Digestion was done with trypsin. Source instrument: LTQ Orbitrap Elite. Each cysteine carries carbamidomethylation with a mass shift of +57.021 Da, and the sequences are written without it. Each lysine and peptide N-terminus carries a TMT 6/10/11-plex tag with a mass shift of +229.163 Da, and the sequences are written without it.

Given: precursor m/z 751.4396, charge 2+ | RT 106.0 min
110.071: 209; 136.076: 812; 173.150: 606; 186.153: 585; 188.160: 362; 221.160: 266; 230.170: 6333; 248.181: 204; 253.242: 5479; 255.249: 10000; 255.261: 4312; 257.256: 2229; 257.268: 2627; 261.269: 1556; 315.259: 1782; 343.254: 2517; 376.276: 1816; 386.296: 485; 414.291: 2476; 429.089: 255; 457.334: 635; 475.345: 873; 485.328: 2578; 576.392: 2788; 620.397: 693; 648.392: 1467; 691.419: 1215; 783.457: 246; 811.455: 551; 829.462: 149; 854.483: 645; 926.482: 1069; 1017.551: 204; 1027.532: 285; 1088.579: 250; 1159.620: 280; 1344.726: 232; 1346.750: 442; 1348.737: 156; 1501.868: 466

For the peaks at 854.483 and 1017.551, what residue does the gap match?
Gap: 163.068 | Match: tyrosine (Y) | Residue mass: 163.063

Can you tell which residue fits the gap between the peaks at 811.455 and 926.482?
Measured gap 115.027 versus residue mass 115.027: a match to asparagine (N) with deamidation.

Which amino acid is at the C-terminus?
Lysine, K.

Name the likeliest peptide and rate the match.
1. LAAYYN(deam)TVK 0.99

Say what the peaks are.
376.276 y1 +K, 475.345 y2 +V, 576.392 y3 +T, 691.419 y4 +N(deam), 854.483 y5 +Y, 1017.551 y6 +Y, 1088.579 y7 +A, 1159.620 y8 +A, 343.254 b1 +L, 414.291 b2 +A, 485.328 b3 +A, 648.392 b4 +Y, 811.455 b5 +Y, 926.482 b6 +N(deam), 1027.532 b7 +T, 315.259 a1, 386.296 a2, 457.334 a3, 620.397 a4, 783.457 a5, 1501.868 precursor, 136.076 imm. Y, 230.170 intact tag